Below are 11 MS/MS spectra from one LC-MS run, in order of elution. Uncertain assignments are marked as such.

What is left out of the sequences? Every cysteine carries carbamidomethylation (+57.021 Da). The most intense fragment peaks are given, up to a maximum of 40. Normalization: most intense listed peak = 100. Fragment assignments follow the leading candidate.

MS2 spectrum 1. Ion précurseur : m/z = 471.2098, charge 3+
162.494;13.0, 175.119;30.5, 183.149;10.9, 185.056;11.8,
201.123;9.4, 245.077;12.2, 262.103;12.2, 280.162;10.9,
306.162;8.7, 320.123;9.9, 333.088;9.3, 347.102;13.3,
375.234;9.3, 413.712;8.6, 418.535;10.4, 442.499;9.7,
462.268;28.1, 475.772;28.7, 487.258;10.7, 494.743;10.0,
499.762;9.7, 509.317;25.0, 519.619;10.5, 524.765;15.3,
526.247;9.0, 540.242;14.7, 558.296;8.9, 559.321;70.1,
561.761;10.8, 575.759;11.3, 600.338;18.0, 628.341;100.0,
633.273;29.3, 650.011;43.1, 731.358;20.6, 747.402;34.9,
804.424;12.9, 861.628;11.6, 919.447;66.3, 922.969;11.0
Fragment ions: y2+ = 262.103, b4+ = 487.258, b5+ = 600.338, b6+ = 747.402, b7+ = 804.424, b8+ = 919.447, b9++ = 540.242, b10++ = 575.759, b11++ = 633.273, y2-NH3+ = 245.077, int FGD = 320.123, int GDC = 333.088, int DCA = 347.102
Putative IDs:
1. KKN[Deamidated]DIFGDCADQ 0.90
Theoretical neutral mass: 1410.6085 Da; Residues whose order the peaks leave open: K1-D4

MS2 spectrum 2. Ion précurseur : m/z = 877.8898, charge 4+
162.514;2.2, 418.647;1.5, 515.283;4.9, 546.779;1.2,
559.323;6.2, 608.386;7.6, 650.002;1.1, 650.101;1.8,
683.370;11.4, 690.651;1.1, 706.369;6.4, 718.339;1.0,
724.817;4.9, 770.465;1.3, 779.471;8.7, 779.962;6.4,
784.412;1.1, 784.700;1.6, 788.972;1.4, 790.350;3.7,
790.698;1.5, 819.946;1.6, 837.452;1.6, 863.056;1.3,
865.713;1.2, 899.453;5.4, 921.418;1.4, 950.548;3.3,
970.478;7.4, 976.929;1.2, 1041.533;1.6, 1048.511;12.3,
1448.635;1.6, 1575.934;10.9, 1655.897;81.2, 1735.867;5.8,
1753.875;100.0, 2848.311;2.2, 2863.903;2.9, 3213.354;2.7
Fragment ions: y5+ = 515.283, y7+ = 683.370, y8+ = 784.412, y9+ = 899.453, y10+ = 970.478, y11+ = 1041.533, b13+ = 1448.635, b13++ = 724.817
Putative IDs:
1. TPAES[Phospho]PKTESKPDPPPTSAS[Phospho]TEAAADTPAPAAEK with an M+1 precursor 0.10
2. TPAES[Phospho]PKTESKPDPPPTS[Phospho]ASTEAAADTPAPAAEK with an M+1 precursor 0.10
3. T[Phospho]PAESPKTESKPDPPPTSAS[Phospho]TEAAADTPAPAAEK with an M+1 precursor 0.10
4. T[Phospho]PAESPKTESKPDPPPTS[Phospho]ASTEAAADTPAPAAEK with an M+1 precursor 0.05

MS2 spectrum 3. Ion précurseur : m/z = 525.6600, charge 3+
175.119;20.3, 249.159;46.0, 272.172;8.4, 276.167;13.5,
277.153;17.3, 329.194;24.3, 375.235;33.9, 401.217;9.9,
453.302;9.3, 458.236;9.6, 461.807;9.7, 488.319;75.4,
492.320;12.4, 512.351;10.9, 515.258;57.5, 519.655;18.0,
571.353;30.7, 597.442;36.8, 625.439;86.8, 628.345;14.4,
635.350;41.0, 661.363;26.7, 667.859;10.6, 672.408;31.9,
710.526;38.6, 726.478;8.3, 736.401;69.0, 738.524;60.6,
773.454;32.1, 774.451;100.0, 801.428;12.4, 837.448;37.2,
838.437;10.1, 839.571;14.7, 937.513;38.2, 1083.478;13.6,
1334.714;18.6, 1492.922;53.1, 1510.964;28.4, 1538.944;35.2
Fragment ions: y1+ = 175.119, y2+ = 276.167, y3+ = 375.235, y4+ = 488.319, y5+ = 635.350, y6+ = 736.401, y7+ = 837.448, b5+ = 512.351, b6+ = 625.439, b7+ = 738.524, b8+ = 839.571, y5-CH4SO+ = 571.353, y6-CH4SO+ = 672.408, y7-CH4SO+ = 773.454, b9-H2O++ = 461.807, a6+ = 597.442, a7+ = 710.526, precursor-H2O+++ = 519.655
Putative IDs:
1. KLK[Methyl]GAILTTM[Oxidation]LVTR 0.45
2. K[Methyl]LKGAILTTM[Oxidation]LVTR 0.45

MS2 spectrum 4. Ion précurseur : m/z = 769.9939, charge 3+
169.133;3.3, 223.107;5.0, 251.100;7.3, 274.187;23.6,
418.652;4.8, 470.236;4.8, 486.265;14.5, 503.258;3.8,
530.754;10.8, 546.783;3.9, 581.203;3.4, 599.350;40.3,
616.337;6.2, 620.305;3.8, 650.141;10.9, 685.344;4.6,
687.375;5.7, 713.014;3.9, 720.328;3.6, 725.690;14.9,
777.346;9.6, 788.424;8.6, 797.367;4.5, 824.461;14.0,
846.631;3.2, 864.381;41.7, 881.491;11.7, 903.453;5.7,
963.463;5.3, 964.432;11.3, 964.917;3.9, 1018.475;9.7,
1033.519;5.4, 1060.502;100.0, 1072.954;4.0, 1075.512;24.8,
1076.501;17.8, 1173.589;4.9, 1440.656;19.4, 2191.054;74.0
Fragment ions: y4+ = 470.236, y6+ = 720.328, y7+ = 777.346, y8+ = 864.381, y9+ = 963.463, y10+ = 1060.502, y10++ = 530.754, y11+ = 1173.589, y20++ = 1072.954, b2+ = 251.100, a2+ = 223.107
Putative IDs:
1. YSMSTTSCGCLPVSGSYHGEK 0.90
Theoretical neutral mass: 2306.9606 Da; Termini: one end was not made by the enzyme; Residues whose order the peaks leave open: M3-C10, S16-Y17, H18-K21

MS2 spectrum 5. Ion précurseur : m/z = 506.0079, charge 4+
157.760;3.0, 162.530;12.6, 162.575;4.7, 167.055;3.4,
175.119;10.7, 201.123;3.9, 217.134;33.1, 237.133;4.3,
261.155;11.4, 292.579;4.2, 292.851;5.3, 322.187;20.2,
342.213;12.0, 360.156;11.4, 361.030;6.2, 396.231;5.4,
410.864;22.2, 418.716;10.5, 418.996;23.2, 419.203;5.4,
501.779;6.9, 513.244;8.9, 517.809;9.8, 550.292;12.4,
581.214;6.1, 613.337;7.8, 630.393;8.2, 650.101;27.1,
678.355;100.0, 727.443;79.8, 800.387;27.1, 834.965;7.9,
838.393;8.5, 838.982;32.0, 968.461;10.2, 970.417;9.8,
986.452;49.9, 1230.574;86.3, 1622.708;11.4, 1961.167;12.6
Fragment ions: y2+ = 261.155, y4+ = 513.244, y7+ = 800.387, y9+ = 986.452, y11+ = 1230.574, y11+++ = 410.864, b3+ = 322.187, b5+ = 550.292, b6+ = 678.355, int SL = 201.123, int HV = 237.133, int PFD = 360.156
Putative IDs:
1. IAHVEQIPFDASSLHN[Deamidated]NK 0.80
2. IAHVEQIPFDASSLHNN[Deamidated]K 0.05

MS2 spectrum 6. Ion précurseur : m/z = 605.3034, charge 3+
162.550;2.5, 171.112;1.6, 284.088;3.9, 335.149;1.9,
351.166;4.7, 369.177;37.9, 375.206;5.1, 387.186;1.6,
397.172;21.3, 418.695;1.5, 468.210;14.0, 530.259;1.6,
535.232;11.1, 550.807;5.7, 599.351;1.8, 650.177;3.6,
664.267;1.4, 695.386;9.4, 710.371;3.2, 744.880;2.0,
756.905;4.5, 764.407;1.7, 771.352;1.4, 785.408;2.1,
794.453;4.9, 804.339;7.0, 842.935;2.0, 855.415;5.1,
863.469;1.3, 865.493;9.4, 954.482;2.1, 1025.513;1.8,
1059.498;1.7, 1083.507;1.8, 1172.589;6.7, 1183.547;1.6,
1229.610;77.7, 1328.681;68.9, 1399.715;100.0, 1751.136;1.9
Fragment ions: y3+ = 375.206, y4+ = 535.232, y7+ = 804.339, y9+ = 1059.498, y9++ = 530.259, y10+ = 1172.589, y11+ = 1229.610, y12+ = 1328.681, y13+ = 1399.715, y14++ = 756.905, y15++ = 785.408, y16++ = 842.935, b3-H2O+ = 284.088, b4-H2O+ = 397.172, b5-H2O+ = 468.210, int GI = 171.112
Putative IDs:
1. EN[Deamidated]GIAVGLVRPGDCPMK 0.90
Theoretical neutral mass: 1812.8862 Da; Residues whose order the peaks leave open: V9-R10, P11-D13, P15-K17

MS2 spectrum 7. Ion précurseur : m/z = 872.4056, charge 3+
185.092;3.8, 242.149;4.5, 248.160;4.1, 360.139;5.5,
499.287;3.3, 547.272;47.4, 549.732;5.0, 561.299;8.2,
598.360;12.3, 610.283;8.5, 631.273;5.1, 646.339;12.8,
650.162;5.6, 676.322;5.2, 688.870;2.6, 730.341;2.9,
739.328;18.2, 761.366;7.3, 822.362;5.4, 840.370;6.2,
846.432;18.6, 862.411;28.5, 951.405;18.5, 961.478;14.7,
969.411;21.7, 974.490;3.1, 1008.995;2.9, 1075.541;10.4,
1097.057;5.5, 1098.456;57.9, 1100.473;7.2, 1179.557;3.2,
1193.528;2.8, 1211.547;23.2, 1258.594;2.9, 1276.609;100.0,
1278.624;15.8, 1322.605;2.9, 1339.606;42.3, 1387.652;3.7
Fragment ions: y2+ = 248.160, y5+ = 547.272, y6+ = 646.339, y7+ = 761.366, y8+ = 862.411, y9+ = 961.478, y11+ = 1179.557, y12+ = 1276.609, b5+ = 610.283, b6+ = 739.328, b7+ = 840.370, b8+ = 969.411, b9+ = 1098.456, b9++ = 549.732, b10+ = 1211.547, b11+ = 1339.606, y12-H2O+ = 1258.594, y13-NH3+ = 1387.652, b7-H2O+ = 822.362, b8-H2O+ = 951.405, b10-H2O+ = 1193.528, int PS = 185.092, int LQ = 242.149, int TED[Methyl] = 360.139, int PSMVTD = 631.273
Putative IDs:
1. HTED[Methyl]IETEELQPSMVTDVPSDTK 0.45
2. HTE[Methyl]DIETEELQPSMVTDVPSDTK 0.40

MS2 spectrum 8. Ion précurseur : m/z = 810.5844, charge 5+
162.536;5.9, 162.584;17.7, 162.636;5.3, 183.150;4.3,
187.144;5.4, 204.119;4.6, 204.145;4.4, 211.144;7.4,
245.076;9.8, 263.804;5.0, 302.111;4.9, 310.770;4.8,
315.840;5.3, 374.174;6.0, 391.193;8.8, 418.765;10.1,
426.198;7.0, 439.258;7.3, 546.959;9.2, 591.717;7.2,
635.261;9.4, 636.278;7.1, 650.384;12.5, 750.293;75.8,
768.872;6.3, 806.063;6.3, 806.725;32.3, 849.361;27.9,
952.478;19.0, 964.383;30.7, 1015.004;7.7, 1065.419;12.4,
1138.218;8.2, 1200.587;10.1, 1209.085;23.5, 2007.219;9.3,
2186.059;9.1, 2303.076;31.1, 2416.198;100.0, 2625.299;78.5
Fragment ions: y3+ = 391.193, y5+ = 635.261, y6+ = 750.293, y7+ = 849.361, y8+ = 964.383, y9+ = 1065.419, y23+ = 2625.299, b11+++ = 426.198, b13++ = 768.872, b20+ = 2303.076, b21+ = 2416.198, b21+++ = 806.063, y3-NH3+ = 374.174, int IP-CO = 183.150, int IP = 211.144, int DE = 245.076, int PLID = 439.258
Putative IDs:
1. NSIHDFQAHPEFIITDSVHNIPLIDETDVDDESER with an M+1 precursor 0.70
2. NSIHDFQAHPEFIITDSVHN[Deamidated]IPLIDETDVDDESER 0.15

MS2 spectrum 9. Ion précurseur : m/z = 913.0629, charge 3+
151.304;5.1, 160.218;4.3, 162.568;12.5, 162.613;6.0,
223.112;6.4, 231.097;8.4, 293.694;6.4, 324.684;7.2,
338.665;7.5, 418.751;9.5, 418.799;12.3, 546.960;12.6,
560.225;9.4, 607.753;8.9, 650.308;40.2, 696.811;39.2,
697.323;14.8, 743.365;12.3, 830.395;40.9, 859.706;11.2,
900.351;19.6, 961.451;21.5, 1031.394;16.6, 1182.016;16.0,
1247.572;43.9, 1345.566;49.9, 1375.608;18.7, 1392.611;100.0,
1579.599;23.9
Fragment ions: y2+ = 231.097, y6+ = 743.365, y7+ = 830.395, y8+ = 961.451, y12+ = 1392.611, y12++ = 696.811, b7+ = 900.351, b8+ = 1031.394, b11+ = 1345.566, y12-NH3+ = 1375.608, b11-H3PO4+ = 1247.572
Putative IDs:
1. RLSDS[Phospho]NFMSNLPNGYMSDLQRPD 0.45
2. RLS[Phospho]DSNFMSNLPNGYMSDLQRPD 0.45

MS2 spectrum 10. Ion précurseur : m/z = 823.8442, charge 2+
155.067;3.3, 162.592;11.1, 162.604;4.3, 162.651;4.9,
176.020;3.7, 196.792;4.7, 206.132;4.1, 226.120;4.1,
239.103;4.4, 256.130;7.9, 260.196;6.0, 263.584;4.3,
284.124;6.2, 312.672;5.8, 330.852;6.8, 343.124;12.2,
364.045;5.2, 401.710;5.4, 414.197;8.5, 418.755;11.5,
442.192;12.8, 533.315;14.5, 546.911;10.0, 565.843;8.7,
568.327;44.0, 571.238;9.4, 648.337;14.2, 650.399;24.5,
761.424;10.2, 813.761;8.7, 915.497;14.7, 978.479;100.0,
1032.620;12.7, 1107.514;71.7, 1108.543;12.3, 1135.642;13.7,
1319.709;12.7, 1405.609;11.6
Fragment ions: y2+ = 260.196, y4+ = 533.315, y5+ = 648.337, y6+ = 761.424, y8+ = 978.479, y9+ = 1107.514, b4-H3PO4+ = 343.124, b5-H3PO4+ = 442.192, b6-H3PO4+ = 571.238
Putative IDs:
1. SADS[Phospho]VEGCLDCLLK 0.50
2. S[Phospho]ADSVEGCLDCLLK 0.45

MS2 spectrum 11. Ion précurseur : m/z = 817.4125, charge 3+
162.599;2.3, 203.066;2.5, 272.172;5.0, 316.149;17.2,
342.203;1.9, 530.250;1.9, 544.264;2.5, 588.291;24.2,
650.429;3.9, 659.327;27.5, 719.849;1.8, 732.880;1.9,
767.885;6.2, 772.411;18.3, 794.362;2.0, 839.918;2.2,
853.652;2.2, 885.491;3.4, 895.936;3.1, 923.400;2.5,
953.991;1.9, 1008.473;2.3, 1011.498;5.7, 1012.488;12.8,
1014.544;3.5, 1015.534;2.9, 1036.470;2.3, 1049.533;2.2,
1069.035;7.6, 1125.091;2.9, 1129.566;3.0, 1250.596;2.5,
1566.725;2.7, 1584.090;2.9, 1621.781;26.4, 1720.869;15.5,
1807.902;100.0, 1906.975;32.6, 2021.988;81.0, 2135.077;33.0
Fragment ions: y2+ = 272.172, y5+ = 588.291, y6+ = 659.327, y7+ = 772.411, y8+ = 885.491, y9+ = 1014.544, y14++ = 767.885, y15+ = 1621.781, y16+ = 1720.869, y17+ = 1807.902, y18+ = 1906.975, y18++ = 953.991, y19+ = 2021.988, y19++ = 1011.498, y20+ = 2135.077, b2+ = 203.066, b3+ = 316.149, b5+ = 544.264, y17-NH3++ = 895.936, int DLL = 342.203
Putative IDs:
1. SDLLDVSVSALQADELIAGCVPR plus a sodium ion in place of a proton (+21.982 Da), site not determined 0.90

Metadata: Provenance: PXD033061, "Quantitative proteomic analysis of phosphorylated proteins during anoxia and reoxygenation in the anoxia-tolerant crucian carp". Species: Carassius carassius. The sample: material: brain; extract: phosphopeptides (TiO2 enrichment). Proteins were proteolysed with trypsin. The measurements were made on Q Exactive.